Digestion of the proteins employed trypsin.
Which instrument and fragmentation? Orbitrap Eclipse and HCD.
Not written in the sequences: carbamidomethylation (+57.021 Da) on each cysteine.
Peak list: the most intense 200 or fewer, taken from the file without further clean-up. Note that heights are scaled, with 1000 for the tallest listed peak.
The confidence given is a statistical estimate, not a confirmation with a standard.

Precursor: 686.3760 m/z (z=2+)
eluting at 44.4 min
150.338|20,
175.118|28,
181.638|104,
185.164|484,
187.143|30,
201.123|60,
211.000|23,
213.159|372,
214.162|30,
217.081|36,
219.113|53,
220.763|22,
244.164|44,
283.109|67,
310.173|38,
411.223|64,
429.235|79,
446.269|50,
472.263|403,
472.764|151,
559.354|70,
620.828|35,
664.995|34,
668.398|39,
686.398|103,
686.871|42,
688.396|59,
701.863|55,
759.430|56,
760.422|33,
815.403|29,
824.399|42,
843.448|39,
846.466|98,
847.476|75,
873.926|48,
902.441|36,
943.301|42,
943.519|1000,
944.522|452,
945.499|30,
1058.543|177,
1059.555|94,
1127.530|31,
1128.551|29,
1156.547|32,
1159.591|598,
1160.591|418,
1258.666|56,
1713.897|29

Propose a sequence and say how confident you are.
IVTDPSAELASLR
Probability correct: 99%

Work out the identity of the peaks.
175.118 (y1) | 185.164 (a2) | 201.123 (internal-VT) | 213.159 (b2) | 214.162 (b2 13C) | 217.081 (internal-TD) | 411.223 (b4-H2O) | 429.235 (b4) | 446.269 (y4) | 472.263 (y9^2) | 472.764 (y9^2 13C) | 559.354 (y5) | 620.828 (y12-H2O^2) | 688.396 (y6) | 759.430 (y7) | 846.466 (y8) | 847.476 (y8 13C) | 943.519 (y9) | 944.522 (y9 13C) | 1058.543 (y10) | 1059.555 (y10 13C) | 1159.591 (y11) | 1160.591 (y11 13C) | 1258.666 (y12)

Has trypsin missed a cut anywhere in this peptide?
No site was missed.

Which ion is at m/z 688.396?
That's y6 at m/z 688.396, in other words the last 6 residues (ELASLR), charge 1+.

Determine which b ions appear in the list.
b2 and b4.

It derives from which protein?
Dolichyl-phosphate-mannose--protein mannosyltransferase 1 (PMT1, P33775), residues 30 to 42.